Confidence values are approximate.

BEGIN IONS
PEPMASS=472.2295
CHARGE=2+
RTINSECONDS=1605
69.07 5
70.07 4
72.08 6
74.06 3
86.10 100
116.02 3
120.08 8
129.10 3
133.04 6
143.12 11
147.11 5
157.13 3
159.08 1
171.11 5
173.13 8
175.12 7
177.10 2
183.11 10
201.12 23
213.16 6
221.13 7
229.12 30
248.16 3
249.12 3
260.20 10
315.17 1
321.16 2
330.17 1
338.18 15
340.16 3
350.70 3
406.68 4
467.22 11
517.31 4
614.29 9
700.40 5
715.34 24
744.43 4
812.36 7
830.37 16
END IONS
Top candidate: IDTFEYR (confident, 99%)
Mods: none; Chemical formula: C43H62N10O14; Mass error: -0.3 ppm; Explained intensity: 71%; Source protein: Titin (PSYICH_LOCUS13344, A0A9P0D1M7); Species: Psylliodes chrysocephalus; Neutral mass: 942.444 Da
Ions assigned: 74.06 = immonium T, 86.10 = immonium L/I, 120.08 = immonium F, 175.12 = y1, 201.12 = a2, 221.13 = internal-TF-CO, 229.12 = b2, 249.12 = internal-TF, 321.16 = y2-NH3, 330.17 = b3, 338.18 = y2, 406.68 = y6-H2O 2+, 467.22 = y3, 614.29 = y4, 715.34 = y5, 812.36 = y6-H2O, 830.37 = y6

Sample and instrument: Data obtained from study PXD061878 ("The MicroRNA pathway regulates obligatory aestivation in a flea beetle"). Sample species: Psylliodes chrysocephalus. Enzyme: trypsin. Tandem mass spectra were obtained on Q Exactive by means of HCD fragmentation.